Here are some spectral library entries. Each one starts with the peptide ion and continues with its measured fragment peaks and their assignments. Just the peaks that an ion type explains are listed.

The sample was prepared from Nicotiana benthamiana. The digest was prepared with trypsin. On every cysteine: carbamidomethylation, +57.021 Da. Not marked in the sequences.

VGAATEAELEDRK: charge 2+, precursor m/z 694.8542
BEGIN PEAKS
1388.705;100% "parent"
1161.569;3% "y10"
1090.539;18% "y9"
989.489;6% "y8"
971.474;4% "b10"
860.444;23% "y7"
842.431;4% "b9"
789.403;7% "y6"
771.412;4% "y6-H2O"
729.329;3% "b8"
685.857;3% "parent-H2O++"
660.360;17% "y5"
645.823;11% "y12++ M+1"
645.322;8% "y12++"
616.812;3% "y11++"
600.290;2% "b7"
530.255;6% "y4-NH3"
529.259;3% "b6"
511.260;4% "b6-H2O"
301.151;3% "int. GAAT"
299.174;7% "b4"
END PEAKS
Match confidence: 99%

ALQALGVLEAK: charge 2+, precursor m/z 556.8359
BEGIN PEAKS
928.537;4% "y9"
910.533;42% "y9-H2O"
800.487;100% "y8"
782.475;5% "y8-H2O"
729.446;51% "y7"
616.367;90% "y6"
460.271;16% "y4"
384.225;9% "b4"
END PEAKS
Match confidence: 99%